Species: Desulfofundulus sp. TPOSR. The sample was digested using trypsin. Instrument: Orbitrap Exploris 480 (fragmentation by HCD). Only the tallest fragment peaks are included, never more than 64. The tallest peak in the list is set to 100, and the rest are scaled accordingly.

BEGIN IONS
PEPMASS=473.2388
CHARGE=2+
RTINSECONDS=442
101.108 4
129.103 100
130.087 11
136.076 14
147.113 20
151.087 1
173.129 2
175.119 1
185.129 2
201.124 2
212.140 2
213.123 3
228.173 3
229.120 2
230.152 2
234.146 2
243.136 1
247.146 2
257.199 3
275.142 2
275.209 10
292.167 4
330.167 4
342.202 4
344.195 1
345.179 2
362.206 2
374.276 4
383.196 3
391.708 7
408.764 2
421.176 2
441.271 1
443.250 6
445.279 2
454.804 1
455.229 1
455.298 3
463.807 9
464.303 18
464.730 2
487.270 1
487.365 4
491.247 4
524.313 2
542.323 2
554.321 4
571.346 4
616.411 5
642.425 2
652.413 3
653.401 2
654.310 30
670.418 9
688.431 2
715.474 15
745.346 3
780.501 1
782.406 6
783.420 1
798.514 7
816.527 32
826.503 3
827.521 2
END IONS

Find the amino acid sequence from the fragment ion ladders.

The precursor ion (m/z 473.2388, charge 2+) has a neutral mass of 944.463 Da.

The y series goes from the C-terminus, and its starting value is water plus a proton (19.018):
y1 147.113: +128.095 = K
y2 234.146: +87.033 = S
y3 362.206: +128.060 = Q
y4 491.247: +129.041 = E
y5 654.310: +163.063 = Y
y6 782.406: +128.096 = K
From: last y ion; to: whole peptide (MH+); difference: 163.06 = Y

For the b series, read from the N-terminus and start from a proton (1.007):
b2 292.167: +291.160 = possibly K + Y
b3 455.229: +163.062 = Y

Match = YKYEQSK, mass (calc.) = 944.460 Da.

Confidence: 0.99
Matched peaks: y1 = 147.113; y2 = 234.146; y3 = 362.206; y4 = 491.247; y5 = 654.310; y6 = 782.406; y6^2 = 391.708; b2 = 292.167; b3 = 455.229; y1-H2O = 129.103; y1-NH3 = 130.087; y3-H2O = 344.195; y3-NH3 = 345.179; y6-NH3^2 = 383.196; b2-NH3 = 275.142; precursor-NH3^2 = 464.730; int(YEQ) = 421.176; immonium K = 101.108; immonium Y = 136.076
Another precursor seems to contribute: KTVELVKK (2+, m/z 472.81): b2 = 230.152; y2 = 275.209; y3 = 374.276; y4 = 487.365; b5 = 571.346; b6 = 670.418; y6 = 715.474; b7 = 798.514; y7 = 816.527